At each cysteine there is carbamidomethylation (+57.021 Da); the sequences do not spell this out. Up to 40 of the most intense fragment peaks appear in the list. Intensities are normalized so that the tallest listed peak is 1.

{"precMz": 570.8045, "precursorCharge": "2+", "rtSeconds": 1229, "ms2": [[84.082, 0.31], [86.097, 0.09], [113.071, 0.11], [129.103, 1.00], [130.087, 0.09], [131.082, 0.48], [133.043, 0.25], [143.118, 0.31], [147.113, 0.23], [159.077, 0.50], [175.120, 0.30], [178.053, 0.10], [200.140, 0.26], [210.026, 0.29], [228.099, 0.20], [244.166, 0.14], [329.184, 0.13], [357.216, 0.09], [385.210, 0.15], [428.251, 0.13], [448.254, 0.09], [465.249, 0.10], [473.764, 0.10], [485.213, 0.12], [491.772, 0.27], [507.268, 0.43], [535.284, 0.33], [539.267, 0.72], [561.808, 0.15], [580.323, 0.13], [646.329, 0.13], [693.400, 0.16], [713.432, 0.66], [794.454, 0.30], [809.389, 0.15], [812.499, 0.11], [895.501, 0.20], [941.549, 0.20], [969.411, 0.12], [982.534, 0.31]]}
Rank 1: ASSTTIRYNK (confidence 0.99)
Chemical formula: C48H81N15O17
Precursor error: +0.8 ppm
Share of listed intensity explained: 47%
Backbone bonds with an ion: 7 of 9
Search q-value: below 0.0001
Source protein: NosD copper-binding protein (Esi_0395_0016, D7G073)
Taxon: Ectocarpus siliculosus
Fragment assignments:
147.11 y1
580.32 y4
693.40 y5
794.45 y6
895.50 y7
448.25 y7²⁺
982.53 y8
491.77 y8²⁺
535.28 y9²⁺
159.08 b2
129.10 y1-H2O
130.09 y1-NH3
228.10 b3-H2O
131.08 a2
84.08 imm(K-NH3)
86.10 imm(L/I)

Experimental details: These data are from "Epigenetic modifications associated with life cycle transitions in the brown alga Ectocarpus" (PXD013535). In terms of species, the sample is from Ectocarpus siliculosus. The sample: strain: Ec32; material: histones from isolated nuclei; extract: acid-extracted histones, SDS-PAGE gel band, protease digest. Digestion: trypsin. Note that the data were acquired on Q Exactive HF-X with HCD fragmentation.